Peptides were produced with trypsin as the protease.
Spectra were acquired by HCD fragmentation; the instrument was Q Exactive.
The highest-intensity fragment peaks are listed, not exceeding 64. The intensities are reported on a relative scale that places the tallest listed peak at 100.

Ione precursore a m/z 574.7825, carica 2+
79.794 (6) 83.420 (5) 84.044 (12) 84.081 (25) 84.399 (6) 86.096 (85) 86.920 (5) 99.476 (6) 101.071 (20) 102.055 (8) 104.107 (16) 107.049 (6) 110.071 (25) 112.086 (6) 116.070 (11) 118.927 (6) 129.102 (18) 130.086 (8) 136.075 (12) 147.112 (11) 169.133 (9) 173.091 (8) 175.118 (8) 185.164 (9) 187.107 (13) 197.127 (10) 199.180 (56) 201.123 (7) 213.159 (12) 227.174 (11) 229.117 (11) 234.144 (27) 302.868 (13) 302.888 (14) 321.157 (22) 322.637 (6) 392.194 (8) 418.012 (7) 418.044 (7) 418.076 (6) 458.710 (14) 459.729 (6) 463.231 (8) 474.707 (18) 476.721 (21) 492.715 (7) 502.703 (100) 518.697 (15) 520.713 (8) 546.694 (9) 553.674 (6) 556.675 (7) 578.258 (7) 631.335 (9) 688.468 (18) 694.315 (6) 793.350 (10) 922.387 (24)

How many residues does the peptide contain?
Its length is 10 residues.

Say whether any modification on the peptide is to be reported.
Yes. The peptide carries the following: propionamide on C9.

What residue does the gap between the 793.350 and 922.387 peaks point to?
The interval measures 129.037 and matches glutamate (E), residue mass 129.043.

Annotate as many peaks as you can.
147.112 y1 +K
321.157 y2 +C(pam)
392.194 y3 +A
463.231 y4 +A
578.258 y5 +D
793.350 y7 +NT
922.387 y8 +E
227.174 b2 +LI
129.102 y1-H2O
130.086 y1-NH3
199.180 a2
84.044 imm E-H2O
84.081 imm K-NH3
86.096 imm L/I
102.055 imm E

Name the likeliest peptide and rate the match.
LIENTDAAC(pam)K (highly likely, 90%)

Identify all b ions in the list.
b2.